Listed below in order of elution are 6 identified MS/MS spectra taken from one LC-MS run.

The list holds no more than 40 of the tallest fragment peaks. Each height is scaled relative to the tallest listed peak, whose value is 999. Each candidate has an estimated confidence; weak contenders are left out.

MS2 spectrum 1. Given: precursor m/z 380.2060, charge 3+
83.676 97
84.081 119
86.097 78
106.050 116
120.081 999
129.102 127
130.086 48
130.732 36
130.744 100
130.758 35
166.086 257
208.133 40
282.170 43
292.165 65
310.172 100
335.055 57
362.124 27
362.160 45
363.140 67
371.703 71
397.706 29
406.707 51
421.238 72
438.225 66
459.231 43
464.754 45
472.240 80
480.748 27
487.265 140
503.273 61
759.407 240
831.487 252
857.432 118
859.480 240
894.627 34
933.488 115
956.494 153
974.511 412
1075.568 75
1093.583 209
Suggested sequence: SRMKKEVNF [good, 90%]
Ion assignments: 166.086 is y(1), 503.273 is b(4), 859.480 is b(7), 487.265 is b(8)^2, 371.703 is b(6)-H2O^2, 421.238 is b(7)-H2O^2, 956.494 is b(8)-NH3, 831.487 is a(7), 84.081 is imm. K-NH3, 120.081 is imm. F

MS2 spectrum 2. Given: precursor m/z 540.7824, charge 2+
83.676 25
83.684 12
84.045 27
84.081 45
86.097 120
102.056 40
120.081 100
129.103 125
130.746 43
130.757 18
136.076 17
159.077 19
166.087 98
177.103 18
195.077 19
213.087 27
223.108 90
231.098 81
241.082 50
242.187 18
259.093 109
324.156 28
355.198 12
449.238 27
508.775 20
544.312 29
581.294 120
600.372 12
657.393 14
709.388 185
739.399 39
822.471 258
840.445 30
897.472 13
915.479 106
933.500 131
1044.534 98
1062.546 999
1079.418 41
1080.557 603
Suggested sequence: EEIKKETGF [firm, 99%]
Ion assignments: 166.087 is y(1), 223.108 is y(2), 324.156 is y(3), 581.294 is y(5), 709.388 is y(6), 355.198 is y(6)^2, 822.471 is y(7), 259.093 is b(2), 915.479 is b(8), 933.500 is y(8)-H2O, 241.082 is b(2)-H2O, 739.399 is b(6)-H2O, 840.445 is b(7)-H2O, 897.472 is b(8)-H2O, 449.238 is b(8)-H2O^2, 102.056 is a(1), 231.098 is a(2), 1080.557 is parent, 159.077 is int(TG), 242.187 is int(IK), 84.045 is imm. E-H2O, 84.081 is imm. K-NH3, 86.097 is imm. L/I, 120.081 is imm. F

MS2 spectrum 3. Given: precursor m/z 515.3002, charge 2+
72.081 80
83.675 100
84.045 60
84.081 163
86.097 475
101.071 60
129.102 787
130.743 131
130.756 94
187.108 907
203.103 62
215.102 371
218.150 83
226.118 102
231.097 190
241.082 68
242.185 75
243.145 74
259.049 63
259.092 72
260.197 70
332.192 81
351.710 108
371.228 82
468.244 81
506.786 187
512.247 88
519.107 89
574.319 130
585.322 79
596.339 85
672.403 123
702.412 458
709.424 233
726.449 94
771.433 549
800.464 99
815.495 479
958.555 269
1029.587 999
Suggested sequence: DVIKEINKA [firm, 99%]
Ion assignments: 218.150 is y(2), 332.192 is y(3), 574.319 is y(5), 702.412 is y(6), 351.710 is y(6)^2, 815.495 is y(7), 215.102 is b(2), 585.322 is b(5), 187.108 is a(2), 506.786 is parent-NH3^2, 1029.587 is parent, 242.185 is int(IK), 243.145 is int(NK), 371.228 is int(IKE), 72.081 is imm. V, 84.045 is imm. E-H2O, 84.081 is imm. K-NH3, 86.097 is imm. L/I

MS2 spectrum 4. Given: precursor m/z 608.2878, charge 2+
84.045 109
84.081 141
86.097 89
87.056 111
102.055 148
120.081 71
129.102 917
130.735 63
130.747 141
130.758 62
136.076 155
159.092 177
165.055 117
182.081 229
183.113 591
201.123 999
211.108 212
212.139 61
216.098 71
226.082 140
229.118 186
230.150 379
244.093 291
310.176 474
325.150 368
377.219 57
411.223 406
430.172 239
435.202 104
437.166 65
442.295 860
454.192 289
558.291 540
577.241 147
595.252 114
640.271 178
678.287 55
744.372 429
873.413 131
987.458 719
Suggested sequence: EVNEWFTKY [firm, 99%]
Ion assignments: 182.081 is y(1), 310.176 is y(2), 411.223 is y(3), 558.291 is y(4), 744.372 is y(5), 873.413 is y(6), 987.458 is y(7), 229.118 is b(2), 211.108 is b(2)-H2O, 325.150 is b(3)-H2O, 454.192 is b(4)-H2O, 640.271 is b(5)-H2O, 102.055 is a(1), 201.123 is a(2), 212.139 is int(TK-H2O), 216.098 is int(NE-CO), 226.082 is int(NE-H2O), 230.150 is int(TK), 244.093 is int(NE), 377.219 is int(FTK), 430.172 is int(NEW), 435.202 is int(WFT), 577.241 is int(NEWF), 84.045 is imm. E-H2O, 84.081 is imm. K-NH3, 87.056 is imm. N, 120.081 is imm. F, 136.076 is imm. Y, 159.092 is imm. W

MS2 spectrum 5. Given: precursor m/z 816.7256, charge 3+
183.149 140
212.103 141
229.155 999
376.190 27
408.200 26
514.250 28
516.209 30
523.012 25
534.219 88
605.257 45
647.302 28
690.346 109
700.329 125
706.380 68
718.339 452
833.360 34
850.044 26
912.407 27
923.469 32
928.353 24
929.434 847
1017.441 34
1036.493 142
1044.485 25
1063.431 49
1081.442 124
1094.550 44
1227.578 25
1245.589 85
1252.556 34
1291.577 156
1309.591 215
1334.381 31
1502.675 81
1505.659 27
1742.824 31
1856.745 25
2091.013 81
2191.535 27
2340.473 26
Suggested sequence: APSFSDIPNPIGSENSEKTTM(ox)PL [good, 90%]
Ion assignments: 229.155 is y(2), 376.190 is y(3), 706.380 is y(6), 1036.493 is y(9), 1309.591 is y(12), 605.257 is b(6), 718.339 is b(7), 929.434 is b(9), 1245.589 is y(12)-CH4SO, 1291.577 is y(12)-H2O, 700.329 is b(7)-H2O, 912.407 is b(9)-NH3, 690.346 is a(7), 212.103 is int(PN), 534.219 is int(PSFSD), 647.302 is int(PSFSDI)

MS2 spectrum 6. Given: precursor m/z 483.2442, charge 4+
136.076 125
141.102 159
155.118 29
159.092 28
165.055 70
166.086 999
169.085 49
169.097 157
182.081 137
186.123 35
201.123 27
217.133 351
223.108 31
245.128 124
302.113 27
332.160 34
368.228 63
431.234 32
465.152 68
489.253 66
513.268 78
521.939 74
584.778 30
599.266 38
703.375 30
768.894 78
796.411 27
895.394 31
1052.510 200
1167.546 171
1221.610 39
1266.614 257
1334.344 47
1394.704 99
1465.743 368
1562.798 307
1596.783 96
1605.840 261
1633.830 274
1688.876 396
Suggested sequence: PFSKKDWYDVKAPAMF [firm, 99%]
Ion assignments: 166.086 is y(1), 245.128 is b(2), 332.160 is b(3), 703.375 is b(6), 1052.510 is b(8), 1167.546 is b(9), 1266.614 is b(10), 1394.704 is b(11), 1465.743 is b(12), 489.253 is b(12)^3, 1562.798 is b(13), 1633.830 is b(14), 217.133 is a(2), 1605.840 is a(14), 141.102 is int(AP-CO), 169.097 is int(AP), 302.113 is int(DW), 368.228 is int(KAPA), 136.076 is imm. Y, 159.092 is imm. W

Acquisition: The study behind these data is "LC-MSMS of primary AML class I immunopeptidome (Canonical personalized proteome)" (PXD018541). This sample is of Homo sapiens origin. Peptides analyzed as is, no protease digest. Tandem mass spectra were obtained on Q Exactive HF.